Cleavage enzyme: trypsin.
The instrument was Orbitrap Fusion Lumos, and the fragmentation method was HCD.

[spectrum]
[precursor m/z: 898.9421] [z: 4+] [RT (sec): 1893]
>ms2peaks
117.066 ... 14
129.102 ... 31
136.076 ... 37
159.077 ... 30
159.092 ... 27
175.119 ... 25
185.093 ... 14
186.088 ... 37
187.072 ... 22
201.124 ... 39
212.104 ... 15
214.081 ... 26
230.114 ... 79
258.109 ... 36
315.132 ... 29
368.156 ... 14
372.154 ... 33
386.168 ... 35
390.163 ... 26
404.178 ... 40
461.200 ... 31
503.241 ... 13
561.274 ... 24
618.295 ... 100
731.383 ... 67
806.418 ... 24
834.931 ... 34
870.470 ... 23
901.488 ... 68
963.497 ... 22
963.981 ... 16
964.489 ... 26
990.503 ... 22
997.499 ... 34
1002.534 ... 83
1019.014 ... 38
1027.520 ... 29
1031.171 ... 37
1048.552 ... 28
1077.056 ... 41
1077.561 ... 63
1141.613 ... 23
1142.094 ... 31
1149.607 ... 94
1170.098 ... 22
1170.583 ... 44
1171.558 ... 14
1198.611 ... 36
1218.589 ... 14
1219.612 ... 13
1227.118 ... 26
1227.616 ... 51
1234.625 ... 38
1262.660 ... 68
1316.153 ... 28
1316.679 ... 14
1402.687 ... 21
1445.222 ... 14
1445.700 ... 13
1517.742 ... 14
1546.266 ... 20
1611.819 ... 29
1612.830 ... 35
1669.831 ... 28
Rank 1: SSTGAVTTSNYANWVQE[Carbamidomethyl]KPDHLFTGLIGGTNNR
Match probability: 75%
Other contenders: SSTGAVTTSNYANWVQEK[Carbamidomethyl]PDHLFTGLIGGTNNR (10%)
Neutral mass: 3591.739 Da
Fragment assignments for the leading candidate: {"imm Y": 136.076, "internal TG": 159.077, "imm W": 159.092, "y1": 175.119, "internal AN": 186.088, "internal VT": 201.124, "internal TGA-H2O": 212.104, "internal TGA": 230.114, "b3-H2O": 258.109, "b4-H2O": 315.132, "b5-H2O": 386.168, "b5": 404.178, "b6": 503.241, "y5": 561.274, "y6": 618.295, "y7": 731.383, "y15++": 806.418, "y16++": 870.470, "y9": 901.488, "y17++": 963.497, "y10": 1002.534, "y18-NH3++": 1019.014, "y18++": 1027.520, "y19++": 1077.056, "y19++ M+1": 1077.561, "y11": 1149.607, "y20++": 1170.098, "y21-NH3++": 1218.589, "y21++": 1227.118, "y21++ M+1": 1227.616, "y15": 1611.819, "y15 M+1": 1612.830}